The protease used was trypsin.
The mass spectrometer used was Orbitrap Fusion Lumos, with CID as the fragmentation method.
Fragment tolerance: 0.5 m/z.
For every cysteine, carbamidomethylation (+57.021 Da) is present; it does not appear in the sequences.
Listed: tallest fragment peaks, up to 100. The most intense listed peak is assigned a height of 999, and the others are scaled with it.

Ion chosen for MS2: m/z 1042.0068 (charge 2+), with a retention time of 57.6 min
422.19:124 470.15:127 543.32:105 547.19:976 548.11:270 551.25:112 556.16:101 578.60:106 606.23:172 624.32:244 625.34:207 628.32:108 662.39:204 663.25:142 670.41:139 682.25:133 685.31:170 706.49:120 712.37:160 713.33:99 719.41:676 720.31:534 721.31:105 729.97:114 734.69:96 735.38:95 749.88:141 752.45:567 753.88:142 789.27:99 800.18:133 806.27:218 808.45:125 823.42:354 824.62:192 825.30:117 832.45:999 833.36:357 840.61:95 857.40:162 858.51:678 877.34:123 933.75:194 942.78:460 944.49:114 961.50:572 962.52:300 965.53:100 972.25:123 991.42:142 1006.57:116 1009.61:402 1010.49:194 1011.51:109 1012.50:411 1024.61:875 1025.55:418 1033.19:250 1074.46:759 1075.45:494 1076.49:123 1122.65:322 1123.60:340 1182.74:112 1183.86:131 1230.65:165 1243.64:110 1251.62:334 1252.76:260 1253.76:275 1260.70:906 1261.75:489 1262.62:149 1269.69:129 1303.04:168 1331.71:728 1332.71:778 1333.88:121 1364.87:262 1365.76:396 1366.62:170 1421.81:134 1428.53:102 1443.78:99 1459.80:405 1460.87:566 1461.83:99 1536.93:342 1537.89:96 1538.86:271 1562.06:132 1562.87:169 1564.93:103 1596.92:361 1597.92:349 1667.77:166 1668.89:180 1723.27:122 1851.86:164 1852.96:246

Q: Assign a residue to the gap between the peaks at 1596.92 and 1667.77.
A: Difference 70.85, in line with alanine (A) (residue mass 71.04).

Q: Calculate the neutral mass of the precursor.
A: 2081.999 Da, calculated as (m/z − 1.00728) × 2.

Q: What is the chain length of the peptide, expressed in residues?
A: Number of residues: 18.

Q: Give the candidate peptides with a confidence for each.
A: TVSQAHQAWLELGDWEGR
Estimated probability: 0.99

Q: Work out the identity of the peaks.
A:
y4+	547.19
y5+	662.39
y6+	719.41
y7+	832.45
y8+	961.50
y9+	1074.46
y10+	1260.70
y11+	1331.71
y12+	1459.80
y13+	1596.92
y14+	1667.77
b6+	624.32
b7+	752.45
b8+	823.42
b9+	1009.61
b10+	1122.65
b11+	1251.62
b12+	1364.87
b13+	1421.81
b14+	1536.93
b16+	1851.86
y8-NH3+	944.49
y10-NH3+	1243.64
b7-NH3+	735.38
p-H2O++	1033.19
y4+ M+1	548.11
b8+ M+1	824.62
y7+ M+1	833.36
y8+ M+1	962.52
b9+ M+1	1010.49
y9+ M+1	1075.45
b11+ M+1	1252.76
y10+ M+1	1261.75
b14+ M+1	1537.89
y13+ M+1	1597.92
y14+ M+1	1668.89